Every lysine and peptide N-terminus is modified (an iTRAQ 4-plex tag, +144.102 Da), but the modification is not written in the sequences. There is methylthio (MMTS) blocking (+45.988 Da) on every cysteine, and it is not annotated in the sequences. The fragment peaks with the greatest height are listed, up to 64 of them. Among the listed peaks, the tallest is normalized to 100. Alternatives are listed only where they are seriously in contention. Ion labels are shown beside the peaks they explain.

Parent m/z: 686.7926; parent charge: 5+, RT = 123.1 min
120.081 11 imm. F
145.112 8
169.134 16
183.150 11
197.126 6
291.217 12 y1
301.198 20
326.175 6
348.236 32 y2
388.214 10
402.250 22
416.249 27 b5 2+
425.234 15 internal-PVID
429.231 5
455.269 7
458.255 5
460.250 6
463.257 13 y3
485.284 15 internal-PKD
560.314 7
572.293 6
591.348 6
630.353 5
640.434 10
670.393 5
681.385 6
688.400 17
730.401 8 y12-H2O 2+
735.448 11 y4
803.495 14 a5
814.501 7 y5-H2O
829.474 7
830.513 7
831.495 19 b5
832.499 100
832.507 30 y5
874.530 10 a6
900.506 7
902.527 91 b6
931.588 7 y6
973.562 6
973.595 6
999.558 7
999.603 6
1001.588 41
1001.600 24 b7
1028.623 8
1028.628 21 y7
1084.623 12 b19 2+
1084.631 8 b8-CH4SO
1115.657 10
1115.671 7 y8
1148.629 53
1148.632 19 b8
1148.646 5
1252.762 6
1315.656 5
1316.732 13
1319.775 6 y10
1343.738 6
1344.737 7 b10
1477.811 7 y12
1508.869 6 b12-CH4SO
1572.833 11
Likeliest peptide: KGPPYAVM[+15.9949]PVIDPIVAGTGFSPVPKDGK
Match probability: 0.99
Also possible: none
Chemical formula: C148[13C]12H257N35[15N]4O41S | Calculated monoisotopic mass: 3428.9229 Da | Precursor error: +1.1 ppm | Bond coverage: 16 of 27 | Protein match: Rusticyanin (rus, B7JAQ0) | Position in protein: 124-151 | Taxon: Acidithiobacillus ferrooxidans

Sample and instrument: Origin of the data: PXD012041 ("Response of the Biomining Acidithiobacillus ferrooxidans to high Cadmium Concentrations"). Taxonomy: Acidithiobacillus ferrooxidans ATCC 53993. Protein cleavage by trypsin. The instrument was TripleTOF 5600.